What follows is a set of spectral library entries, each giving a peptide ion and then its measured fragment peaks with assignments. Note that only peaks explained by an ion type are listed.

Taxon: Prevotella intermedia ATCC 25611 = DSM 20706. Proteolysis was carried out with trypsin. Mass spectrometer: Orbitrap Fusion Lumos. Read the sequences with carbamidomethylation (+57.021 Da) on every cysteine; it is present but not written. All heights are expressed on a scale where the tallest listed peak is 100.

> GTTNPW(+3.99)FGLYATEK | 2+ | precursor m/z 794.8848
    129.102:7% [y1-H2O]
    130.086:5% [y1-NH3]
    131.081:14% [a2]
    136.075:7% [imm Y]
    141.066:5% [b2-H2O]
    147.113:13% [y1]
    159.076:23% [b2]
    188.103:5% [int(TN-CO)]
    198.087:12% [int(TN-H2O)]
    216.098:30% [int(TN)]
    242.113:38% [b3-H2O]
    258.145:9% [y2-H2O]
    276.155:11% [y2]
    288.134:51% [int(PW(+3.99))]
    334.177:4% [int(GLY)]
    356.156:18% [b4-H2O]
    374.167:5% [b4]
    377.203:30% [y3]
    402.177:5% [int(NPW(+3.99))]
    430.230:6% [y4-H2O]
    435.202:9% [int(PW(+3.99)F)]
    448.240:30% [y4]
    471.220:5% [b5]
    599.299:4% [y10-H2O(2+)]
    599.801:6% [y10-H2O(2+) 13C]
    605.309:9% [int(PW(+3.99)FGL)]
    608.305:22% [y10(2+)]
    611.303:39% [y5]
    724.387:13% [y6]
    763.397:4% [y7-H2O]
    768.370:10% [int(PW(+3.99)FGLY)]
    781.408:92% [y7]
    928.476:75% [y8]
    1101.527:12% [y9-NH3]
    1118.550:27% [y9]
    1197.591:10% [y10-H2O]
    1215.602:100% [y10]
    1329.645:8% [y11]
    1330.646:9% [y11 13C]
Estimated confidence: good

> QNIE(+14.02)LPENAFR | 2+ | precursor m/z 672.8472
    101.071:5% [a1]
    175.119:7% [y1]
    200.138:5% [int(NI-CO)]
    225.098:20% [b2-H2O]
    226.082:14% [b2-NH3]
    228.134:5% [int(NI)]
    243.108:28% [b2]
    338.181:9% [b3-H2O]
    339.165:23% [b3-NH3]
    341.146:4% [int(PEN)]
    356.192:15% [b3]
    367.183:4% [y6(2+)]
    454.229:9% [int(LPEN)]
    481.240:11% [b4-H2O]
    482.225:18% [b4-NH3]
    499.251:6% [b4]
    507.266:12% [y4]
    594.324:6% [b5-H2O]
    636.307:5% [y5]
    663.843:15% [parent-H2O(2+)]
    716.340:7% [y6-NH3]
    733.362:100% [y6]
    846.446:37% [y7]
    989.502:54% [y8]
    1102.588:22% [y9]
    1199.600:10% [y10-NH3]
Estimated confidence: good